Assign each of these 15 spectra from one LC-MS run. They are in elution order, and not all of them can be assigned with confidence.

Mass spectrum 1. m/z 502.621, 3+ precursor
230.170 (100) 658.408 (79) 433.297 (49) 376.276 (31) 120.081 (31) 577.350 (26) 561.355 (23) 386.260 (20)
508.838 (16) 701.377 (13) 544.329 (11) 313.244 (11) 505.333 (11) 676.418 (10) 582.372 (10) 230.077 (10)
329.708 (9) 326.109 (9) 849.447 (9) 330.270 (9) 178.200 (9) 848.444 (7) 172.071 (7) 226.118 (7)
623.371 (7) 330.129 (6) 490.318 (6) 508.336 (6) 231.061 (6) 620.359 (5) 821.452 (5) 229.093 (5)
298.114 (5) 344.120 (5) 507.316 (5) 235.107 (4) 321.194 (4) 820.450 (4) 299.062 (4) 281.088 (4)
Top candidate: GGGGDFK(tmt)PQGK(tmt)
Reliability: very high
Order taken from the database: none
Assigned peaks:
* 120.081 = F immonium
* 172.071 = b3
* 226.118 = internal-PQ
* 229.093 = b4
* 230.077 = internal-GGD
* 230.170 = whole tag
* 321.194 = y4-NH3^2
* 326.109 = b5-H2O
* 329.708 = y4^2
* 344.120 = b5
* 376.276 = y1
* 433.297 = y2
* 505.333 = internal-FK(tmt)
* 508.336 = y5^2
* 544.329 = y3-NH3
* 561.355 = y3
* 620.359 = internal-DFK(tmt)
* 658.408 = y4
* 820.450 = a7
* 848.444 = b7

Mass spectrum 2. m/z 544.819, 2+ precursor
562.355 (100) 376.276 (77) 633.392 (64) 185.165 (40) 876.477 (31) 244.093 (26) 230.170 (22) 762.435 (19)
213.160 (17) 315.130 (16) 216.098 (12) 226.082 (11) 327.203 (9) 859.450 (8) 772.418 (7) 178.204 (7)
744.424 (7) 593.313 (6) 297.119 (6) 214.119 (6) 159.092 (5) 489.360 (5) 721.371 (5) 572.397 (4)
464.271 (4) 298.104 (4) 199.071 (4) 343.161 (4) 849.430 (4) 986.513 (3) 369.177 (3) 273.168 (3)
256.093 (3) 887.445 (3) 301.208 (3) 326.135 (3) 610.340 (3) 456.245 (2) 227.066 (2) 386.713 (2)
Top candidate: LVNEAWK(tmt)
Reliability: very high
Order taken from the database: L1-V2
Assigned peaks:
* 159.092 = W immonium
* 185.165 = a2
* 213.160 = b2
* 214.119 = internal-VN
* 216.098 = internal-NE-CO
* 226.082 = internal-NE-H2O
* 230.170 = whole tag
* 244.093 = internal-NE
* 297.119 = internal-NEA-H2O
* 315.130 = internal-NEA
* 327.203 = b3
* 343.161 = internal-VNE
* 376.276 = y1
* 456.245 = b4
* 562.355 = y2
* 633.392 = y3
* 744.424 = y4-H2O
* 762.435 = y4
* 859.450 = y5-NH3
* 876.477 = y5

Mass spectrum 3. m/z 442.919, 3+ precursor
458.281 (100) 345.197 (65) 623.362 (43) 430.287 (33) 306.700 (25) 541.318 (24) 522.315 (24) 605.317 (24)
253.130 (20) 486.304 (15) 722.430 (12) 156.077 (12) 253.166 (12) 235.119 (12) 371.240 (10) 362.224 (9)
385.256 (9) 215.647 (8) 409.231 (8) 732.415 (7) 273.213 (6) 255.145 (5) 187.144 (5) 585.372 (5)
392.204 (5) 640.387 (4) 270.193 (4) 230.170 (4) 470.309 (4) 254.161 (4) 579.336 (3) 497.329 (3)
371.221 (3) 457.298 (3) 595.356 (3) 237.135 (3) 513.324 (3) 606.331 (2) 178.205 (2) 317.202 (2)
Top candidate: (tmt)-DIM(ox)VTIRPH
Reliability: very high
Specificity: one end was not made by the enzyme
Order taken from the database: none
Assigned peaks:
* 156.077 = y1
* 230.170 = whole tag
* 235.119 = y2-H2O
* 253.130 = y2
* 254.161 = internal-RP
* 270.193 = internal-IR
* 317.202 = a1
* 345.197 = b1
* 371.240 = internal-TIR
* 392.204 = y3-NH3
* 409.231 = y3
* 430.287 = a2
* 458.281 = b2
* 470.309 = internal-VTIR
* 522.315 = y4
* 541.318 = b3-CH4SO
* 605.317 = b3
* 606.331 = y5-NH3
* 623.362 = y5
* 640.387 = b4-CH4SO
* 722.430 = y6

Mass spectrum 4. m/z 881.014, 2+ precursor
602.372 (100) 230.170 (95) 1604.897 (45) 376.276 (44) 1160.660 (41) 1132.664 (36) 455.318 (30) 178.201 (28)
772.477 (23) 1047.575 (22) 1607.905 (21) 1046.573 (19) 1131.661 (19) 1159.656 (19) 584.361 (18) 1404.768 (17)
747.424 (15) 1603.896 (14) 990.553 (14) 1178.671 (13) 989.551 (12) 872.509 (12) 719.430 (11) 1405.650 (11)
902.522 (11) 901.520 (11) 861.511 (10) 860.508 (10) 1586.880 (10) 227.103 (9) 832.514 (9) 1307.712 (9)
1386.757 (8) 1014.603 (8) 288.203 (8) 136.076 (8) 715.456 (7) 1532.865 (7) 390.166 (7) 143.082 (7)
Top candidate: K(tmt)PEYLEGLPEK(tmt)
Reliability: very high
Order taken from the database: K1-P2, P9-E10
Assigned peaks:
* 136.076 = Y immonium
* 227.103 = internal-PE
* 230.170 = whole tag
* 376.276 = y1
* 390.166 = internal-PEY
* 455.318 = b2
* 584.361 = b3
* 602.372 = y3
* 715.456 = y4
* 719.430 = a4
* 747.424 = b4
* 772.477 = y5
* 832.514 = a5
* 860.508 = b5
* 861.511 = b5 isotope
* 872.509 = prec-NH3^2
* 901.520 = y6
* 902.522 = y6 isotope
* 989.551 = b6
* 990.553 = b6 isotope
* 1014.603 = y7
* 1046.573 = b7
* 1047.575 = b7 isotope
* 1131.661 = a8
* 1159.656 = b8

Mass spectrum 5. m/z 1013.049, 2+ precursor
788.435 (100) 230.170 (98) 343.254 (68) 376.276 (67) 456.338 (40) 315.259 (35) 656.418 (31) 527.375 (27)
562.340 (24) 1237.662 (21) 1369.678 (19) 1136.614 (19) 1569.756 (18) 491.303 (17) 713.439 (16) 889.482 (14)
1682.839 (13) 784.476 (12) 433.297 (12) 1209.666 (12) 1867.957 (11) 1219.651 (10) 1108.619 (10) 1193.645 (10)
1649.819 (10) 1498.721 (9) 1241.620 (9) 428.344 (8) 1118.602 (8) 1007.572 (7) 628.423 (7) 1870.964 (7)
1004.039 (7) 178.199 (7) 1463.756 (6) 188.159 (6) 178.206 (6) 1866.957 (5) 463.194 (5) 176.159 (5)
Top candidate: (tmt)-IIAEGAN(-nh3)GPTTPEADK(tmt)
Reliability: moderate
Assigned peaks:
* 230.170 = whole tag
* 315.259 = a1
* 343.254 = b1
* 376.276 = y1
* 428.344 = a2
* 456.338 = b2
* 491.303 = y2
* 527.375 = b3
* 562.340 = y3
* 628.423 = a4
* 656.418 = b4
* 713.439 = b5
* 784.476 = b6
* 788.435 = y5
* 889.482 = y6
* 1004.039 = prec-H2O^2
* 1108.619 = a10
* 1118.602 = b10-H2O
* 1136.614 = b10
* 1209.666 = a11
* 1219.651 = b11-H2O
* 1237.662 = b11
* 1241.620 = y10
* 1369.678 = y12
* 1463.756 = b13
* 1498.721 = y13
* 1569.756 = y14
* 1649.819 = b15
* 1682.839 = y15

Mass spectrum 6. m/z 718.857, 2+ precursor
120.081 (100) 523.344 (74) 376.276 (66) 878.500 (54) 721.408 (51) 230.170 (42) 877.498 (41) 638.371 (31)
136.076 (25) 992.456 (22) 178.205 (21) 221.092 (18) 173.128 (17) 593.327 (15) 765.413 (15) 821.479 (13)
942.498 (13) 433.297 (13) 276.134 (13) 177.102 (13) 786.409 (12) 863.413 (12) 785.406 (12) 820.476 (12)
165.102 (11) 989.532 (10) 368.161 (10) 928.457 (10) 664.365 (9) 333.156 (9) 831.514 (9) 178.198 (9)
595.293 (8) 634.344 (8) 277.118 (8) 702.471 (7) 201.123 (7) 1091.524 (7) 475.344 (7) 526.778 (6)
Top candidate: YGFQGVM(ox)DFK(tmt)
Reliability: very high
Order taken from the database: Y1-G2, Q4-V6
Assigned peaks:
* 120.081 = F immonium
* 136.076 = Y immonium
* 221.092 = b2
* 230.170 = whole tag
* 276.134 = internal-FQ
* 333.156 = internal-GFQ
* 368.161 = b3
* 376.276 = y1
* 523.344 = y2
* 638.371 = y3
* 721.408 = y4-CH4SO
* 785.406 = y4
* 786.409 = y4 isotope
* 820.476 = y5-CH4SO
* 877.498 = y6-CH4SO

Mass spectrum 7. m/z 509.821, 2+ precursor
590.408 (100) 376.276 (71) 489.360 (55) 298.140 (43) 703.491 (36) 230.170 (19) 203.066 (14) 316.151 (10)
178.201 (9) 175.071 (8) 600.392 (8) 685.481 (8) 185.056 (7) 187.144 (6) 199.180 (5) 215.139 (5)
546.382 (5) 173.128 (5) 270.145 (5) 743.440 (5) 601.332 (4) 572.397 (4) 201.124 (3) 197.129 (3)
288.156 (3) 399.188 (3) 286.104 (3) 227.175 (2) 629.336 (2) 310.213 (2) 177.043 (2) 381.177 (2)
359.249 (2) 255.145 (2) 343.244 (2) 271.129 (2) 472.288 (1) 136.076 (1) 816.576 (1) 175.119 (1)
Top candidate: DSLLTLK(tmt)
Reliability: very high
Order taken from the database: D1-S2
Assigned peaks:
* 173.128 = internal-SL-CO
* 175.071 = a2
* 185.056 = b2-H2O
* 187.144 = internal-LT-CO
* 197.129 = internal-LT-H2O
* 199.180 = internal-LL-CO
* 201.124 = internal-SL
* 203.066 = b2
* 215.139 = internal-LT
* 227.175 = internal-LL
* 230.170 = whole tag
* 288.156 = a3
* 298.140 = b3-H2O
* 316.151 = b3
* 343.244 = y4-H2O^2
* 359.249 = y1-NH3
* 376.276 = y1
* 489.360 = y2
* 572.397 = y3-H2O
* 590.408 = y3
* 685.481 = y4-H2O
* 703.491 = y4
* 816.576 = y5

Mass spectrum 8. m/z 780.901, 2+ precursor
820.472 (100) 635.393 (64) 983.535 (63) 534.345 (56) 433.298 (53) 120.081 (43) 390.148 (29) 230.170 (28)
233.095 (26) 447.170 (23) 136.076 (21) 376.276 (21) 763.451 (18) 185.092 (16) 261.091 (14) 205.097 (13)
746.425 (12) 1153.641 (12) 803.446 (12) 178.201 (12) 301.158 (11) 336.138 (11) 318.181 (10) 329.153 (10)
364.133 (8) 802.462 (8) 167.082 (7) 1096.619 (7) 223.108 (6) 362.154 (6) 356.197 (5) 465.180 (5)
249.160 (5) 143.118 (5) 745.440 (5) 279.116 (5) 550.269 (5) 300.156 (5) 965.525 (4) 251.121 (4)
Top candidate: EMFGLYGQTTGK(tmt)
Reliability: very high
Order taken from the database: E1-M2
Assigned peaks:
* 120.081 = F immonium
* 136.076 = Y immonium
* 205.097 = internal-FG
* 230.170 = whole tag
* 233.095 = a2
* 251.121 = internal-MF-CO
* 261.091 = b2
* 279.116 = internal-MF
* 318.181 = internal-FGL
* 336.138 = internal-MFG
* 376.276 = y1
* 390.148 = b3-H2O
* 433.298 = y2
* 447.170 = b4-H2O
* 465.180 = b4
* 534.345 = y3
* 635.393 = y4
* 745.440 = y5-H2O
* 746.425 = y5-NH3
* 763.451 = y5
* 802.462 = y6-H2O
* 803.446 = y6-NH3
* 820.472 = y6
* 965.525 = y7-H2O
* 983.535 = y7
* 1096.619 = y8
* 1153.641 = y9

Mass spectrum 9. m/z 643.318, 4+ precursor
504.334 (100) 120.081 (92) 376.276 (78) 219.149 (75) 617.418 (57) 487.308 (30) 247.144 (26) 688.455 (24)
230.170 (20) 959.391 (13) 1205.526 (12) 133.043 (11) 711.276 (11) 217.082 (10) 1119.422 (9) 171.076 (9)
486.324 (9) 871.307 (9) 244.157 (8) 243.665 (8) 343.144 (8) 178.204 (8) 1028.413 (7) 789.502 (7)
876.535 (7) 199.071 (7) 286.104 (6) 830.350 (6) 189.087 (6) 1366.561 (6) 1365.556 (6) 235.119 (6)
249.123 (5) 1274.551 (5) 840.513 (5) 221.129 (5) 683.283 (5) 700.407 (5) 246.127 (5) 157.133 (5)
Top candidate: FVFTPHM(ox)EAEC(cam)LSESTALQK(tmt)
Reliability: high
Order taken from the database: F1-V2, F3-E10, L12-E14
Assigned peaks:
* 120.081 = F immonium
* 133.043 = C(cam) immonium
* 171.076 = internal-ST-H2O
* 189.087 = internal-ST
* 199.071 = internal-SE-H2O
* 217.082 = internal-SE
* 219.149 = a2
* 221.129 = internal-FT-CO
* 230.170 = whole tag
* 235.119 = internal-PH
* 244.157 = y2-NH3^2
* 247.144 = b2
* 249.123 = internal-FT
* 376.276 = y1
* 486.324 = y2-H2O
* 487.308 = y2-NH3
* 504.334 = y2
* 617.418 = y3
* 683.283 = b11^2
* 688.455 = y4
* 711.276 = internal-PHM(ox)EAE
* 789.502 = y5
* 876.535 = y6
* 1205.526 = b10
* 1365.556 = b11
* 1366.561 = b11 isotope

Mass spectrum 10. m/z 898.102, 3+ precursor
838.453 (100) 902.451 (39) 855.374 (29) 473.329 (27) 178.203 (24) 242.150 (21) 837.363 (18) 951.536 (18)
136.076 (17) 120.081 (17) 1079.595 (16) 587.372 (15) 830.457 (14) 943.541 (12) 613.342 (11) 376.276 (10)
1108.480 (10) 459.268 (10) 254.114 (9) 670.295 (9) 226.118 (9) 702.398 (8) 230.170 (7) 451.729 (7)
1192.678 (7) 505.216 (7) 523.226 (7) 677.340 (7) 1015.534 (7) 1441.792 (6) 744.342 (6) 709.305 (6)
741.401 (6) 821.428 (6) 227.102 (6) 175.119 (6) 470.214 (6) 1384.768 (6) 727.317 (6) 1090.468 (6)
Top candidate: EQQHFGQPSSYFLQLPQAM(ox)GLNR
Reliability: high
Order taken from the database: E1-H4, P8-Q14, P16-Q17, A18-M19, G20-N22
Assigned peaks:
* 120.081 = F immonium
* 136.076 = Y immonium
* 175.119 = y1
* 451.729 = y8^2
* 459.268 = y4
* 470.214 = internal-QHFG
* 505.216 = b4-H2O
* 523.226 = b4
* 613.342 = y6-CH4SO
* 670.295 = b5
* 677.340 = y6
* 709.305 = b6-H2O
* 727.317 = b6
* 741.401 = y7-CH4SO
* 837.363 = b7-H2O
* 838.453 = y8-CH4SO
* 855.374 = b7
* 902.451 = y8
* 951.536 = y9-CH4SO
* 1015.534 = y9
* 1079.595 = y10-CH4SO
* 1108.480 = b10-H2O
* 1192.678 = y11-CH4SO

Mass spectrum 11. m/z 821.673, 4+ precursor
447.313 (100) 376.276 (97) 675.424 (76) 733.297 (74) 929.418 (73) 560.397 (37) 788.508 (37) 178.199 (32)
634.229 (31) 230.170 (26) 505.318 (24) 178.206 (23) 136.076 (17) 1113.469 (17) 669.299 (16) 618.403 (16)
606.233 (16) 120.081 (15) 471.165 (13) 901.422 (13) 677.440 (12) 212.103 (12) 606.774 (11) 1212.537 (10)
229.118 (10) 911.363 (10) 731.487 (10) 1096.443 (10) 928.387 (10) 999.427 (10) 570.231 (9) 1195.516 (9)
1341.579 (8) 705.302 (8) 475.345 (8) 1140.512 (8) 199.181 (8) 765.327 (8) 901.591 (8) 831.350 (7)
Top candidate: M(ox)ADHYVPVPGGPNNNNYANVELILDIAK(tmt)
Reliability: high
Order taken from the database: M1-H4, P7-V8, P9-G11, P12-L22
Assigned peaks:
* 136.076 = Y immonium
* 212.103 = internal-PN
* 229.118 = internal-VE
* 230.170 = whole tag
* 376.276 = y1
* 447.313 = y2
* 471.165 = b4
* 560.397 = y3
* 570.231 = b5-CH4SO
* 606.233 = a5
* 634.229 = b5
* 669.299 = b6-CH4SO
* 675.424 = y4
* 705.302 = a6
* 733.297 = b6
* 788.508 = y5
* 901.422 = a8
* 901.591 = y6
* 929.418 = b8
* 1140.512 = b11

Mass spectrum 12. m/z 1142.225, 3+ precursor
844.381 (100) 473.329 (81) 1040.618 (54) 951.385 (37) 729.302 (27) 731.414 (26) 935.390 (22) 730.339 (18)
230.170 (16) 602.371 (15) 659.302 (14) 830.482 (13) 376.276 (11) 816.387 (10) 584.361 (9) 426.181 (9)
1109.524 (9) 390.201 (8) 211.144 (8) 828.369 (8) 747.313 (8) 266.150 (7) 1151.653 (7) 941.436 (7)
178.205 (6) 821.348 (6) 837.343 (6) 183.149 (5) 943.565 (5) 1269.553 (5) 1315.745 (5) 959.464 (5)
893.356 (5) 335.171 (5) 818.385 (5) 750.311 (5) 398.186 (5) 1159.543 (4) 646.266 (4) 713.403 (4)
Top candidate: (tmt)-C(cam)C(cam)AEANP(ox)PAC(cam)YGTVLAEFQPLVEEPK(tmt)
Reliability: very low
Other possibilities: (tmt)-C(cam)C(cam)AEANPP(ox)AC(cam)YGTVLAEFQPLVEEPK(tmt) [very low]
Localization is not certain.
Assigned peaks under the best match:
* 183.149 = internal-PL-CO
* 211.144 = internal-PL
* 230.170 = whole tag
* 376.276 = y1
* 390.201 = b1
* 473.329 = y2
* 584.361 = y3-H2O
* 602.371 = y3
* 713.403 = y4-H2O
* 731.414 = y4
* 750.311 = b4
* 821.348 = b5
* 830.482 = y5
* 935.390 = b6
* 943.565 = y6
* 1040.618 = y7
* 1151.653 = y8-NH3
* 1315.745 = y9

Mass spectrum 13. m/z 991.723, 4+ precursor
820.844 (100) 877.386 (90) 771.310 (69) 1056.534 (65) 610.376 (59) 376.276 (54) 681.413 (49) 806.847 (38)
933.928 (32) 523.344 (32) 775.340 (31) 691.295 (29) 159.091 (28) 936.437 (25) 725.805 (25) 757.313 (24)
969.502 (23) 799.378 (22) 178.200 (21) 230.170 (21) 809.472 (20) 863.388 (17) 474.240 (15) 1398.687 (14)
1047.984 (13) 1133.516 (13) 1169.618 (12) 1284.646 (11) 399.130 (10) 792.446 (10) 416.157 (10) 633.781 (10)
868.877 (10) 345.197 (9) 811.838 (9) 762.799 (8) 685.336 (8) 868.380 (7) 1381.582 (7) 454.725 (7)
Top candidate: (tmt)-DEPNNHGSGEDC(cam)VIILDNGLWNDISC(cam)QASFK(tmt) isolated at M+1
Reliability: very high
Order taken from the database: P3-N4, G7-E10, L16-D17, N18-G19, L20-W21
Assigned peaks:
* 159.091 = W immonium
* 230.170 = whole tag
* 345.197 = b1
* 376.276 = y1
* 416.157 = internal-WND
* 474.240 = b2
* 523.344 = y2
* 610.376 = y3
* 633.781 = b10^2
* 681.413 = y4
* 685.336 = b4
* 691.295 = b11^2
* 762.799 = b12-NH3^2
* 771.310 = b12^2
* 792.446 = y5-NH3
* 799.378 = b5
* 809.472 = y5
* 811.838 = b13-H2O^2
* 820.844 = b13^2
* 868.380 = b14-H2O^2
* 868.877 = b14-NH3^2
* 877.386 = b14^2
* 933.928 = b15^2
* 936.437 = b6
* 969.502 = y6
* 1047.984 = b17^2
* 1056.534 = y7
* 1133.516 = b19^2
* 1169.618 = y8
* 1284.646 = y9
* 1381.582 = b11
* 1398.687 = y10

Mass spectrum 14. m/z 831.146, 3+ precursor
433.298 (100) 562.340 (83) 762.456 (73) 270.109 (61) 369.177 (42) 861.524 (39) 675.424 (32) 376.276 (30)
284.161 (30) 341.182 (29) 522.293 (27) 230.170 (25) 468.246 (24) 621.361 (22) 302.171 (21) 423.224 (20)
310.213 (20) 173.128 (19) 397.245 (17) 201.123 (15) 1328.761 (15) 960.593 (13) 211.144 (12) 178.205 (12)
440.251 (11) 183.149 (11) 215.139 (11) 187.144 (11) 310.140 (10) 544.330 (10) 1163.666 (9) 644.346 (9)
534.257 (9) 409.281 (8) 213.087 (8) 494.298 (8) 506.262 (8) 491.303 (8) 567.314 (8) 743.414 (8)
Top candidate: SLTIQPDPIVVPGDVVVSLEGK(tmt)
Reliability: high
Order taken from the database: S1-L2, I4-V11, P12-V15
Assigned peaks:
* 173.128 = a2
* 183.149 = internal-PI-CO
* 187.144 = internal-LT-CO
* 201.123 = b2
* 211.144 = internal-PI
* 213.087 = internal-PD
* 215.139 = internal-LT
* 230.170 = whole tag
* 270.109 = internal-PGD
* 284.161 = b3-H2O
* 302.171 = b3
* 310.140 = internal-PDP
* 310.213 = internal-PIV
* 369.177 = internal-VPGD
* 376.276 = y1
* 397.245 = b4-H2O
* 409.281 = internal-PIVV
* 423.224 = internal-PDPI
* 433.298 = y2
* 440.251 = internal-TIQP
* 468.246 = internal-PGDVV
* 522.293 = internal-PDPIV
* 544.330 = y3-H2O
* 562.340 = y3
* 567.314 = internal-PGDVVV
* 621.361 = internal-PDPIVV
* 675.424 = y4
* 762.456 = y5
* 861.524 = y6
* 960.593 = y7
* 1163.666 = b11
* 1328.761 = y11

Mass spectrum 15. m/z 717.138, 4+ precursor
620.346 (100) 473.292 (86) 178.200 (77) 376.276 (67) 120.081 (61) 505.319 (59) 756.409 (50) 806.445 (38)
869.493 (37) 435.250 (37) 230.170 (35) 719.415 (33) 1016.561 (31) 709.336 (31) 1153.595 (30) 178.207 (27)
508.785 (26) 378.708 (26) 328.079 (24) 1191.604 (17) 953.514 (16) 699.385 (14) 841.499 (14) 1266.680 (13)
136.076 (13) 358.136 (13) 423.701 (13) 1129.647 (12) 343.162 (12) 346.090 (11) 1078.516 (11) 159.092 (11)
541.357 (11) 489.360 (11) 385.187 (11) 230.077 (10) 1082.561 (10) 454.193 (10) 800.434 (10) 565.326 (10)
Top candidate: K(tmt)DPEGLFLQDNIIAEFSVDEK(tmt)
Reliability: high
Order taken from the database: K1-D2, P3-E4, Q9-I12
Assigned peaks:
* 120.081 = F immonium
* 230.077 = internal-DN
* 230.170 = whole tag
* 343.162 = internal-DNI
* 358.136 = internal-QDN
* 376.276 = y1
* 378.708 = b5^2
* 435.250 = b6^2
* 473.292 = b2
* 505.319 = y2
* 508.785 = b7^2
* 565.326 = b8^2
* 620.346 = y3
* 699.385 = b4
* 719.415 = y4
* 756.409 = b5
* 800.434 = b12^2
* 806.445 = y5
* 841.499 = a6
* 869.493 = b6
* 953.514 = y6
* 1016.561 = b7
* 1082.561 = y7
* 1129.647 = b8
* 1153.595 = y8
* 1266.680 = y9

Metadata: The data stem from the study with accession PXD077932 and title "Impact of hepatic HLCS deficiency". Derived from Mus musculus. Sample details: run type: fraction series; material: liver; genotype: Hlcs floxed; time: 24 h fasted; tmt mix: eGFP-injected control and iCre-injected Hlcs liver knockout; fraction: 13. The protease here was trypsin. The instrument was Orbitrap Fusion Lumos, and the fragmentation method was HCD.